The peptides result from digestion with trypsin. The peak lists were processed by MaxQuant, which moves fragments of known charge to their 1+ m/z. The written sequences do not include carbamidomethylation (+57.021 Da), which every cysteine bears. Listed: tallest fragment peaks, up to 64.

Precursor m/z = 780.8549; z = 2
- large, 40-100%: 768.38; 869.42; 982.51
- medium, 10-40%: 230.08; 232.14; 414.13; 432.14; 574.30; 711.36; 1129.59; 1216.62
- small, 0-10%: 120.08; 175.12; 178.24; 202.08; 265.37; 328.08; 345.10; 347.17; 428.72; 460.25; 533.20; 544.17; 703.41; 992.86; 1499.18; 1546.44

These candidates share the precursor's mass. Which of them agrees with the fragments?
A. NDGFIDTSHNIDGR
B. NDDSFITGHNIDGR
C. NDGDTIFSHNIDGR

Best fit: B
The counts of b and y ions that match are 7 for A, 14 for B and 7 for C.

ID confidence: secure
Fragment matches: y1 (175.12) | y2 (232.14) | y3 (347.17) | y4 (460.25) | y5 (574.30) | y6 (711.36) | y7 (768.38) | y8 (869.42) | y9 (982.51) | y10 (1129.59) | y11 (1216.62) | b2 (230.08) | b3 (345.10) | b4 (432.14) | b3-NH3 (328.08) | b4-H2O (414.13) | a2 (202.08) | immonium F (120.08)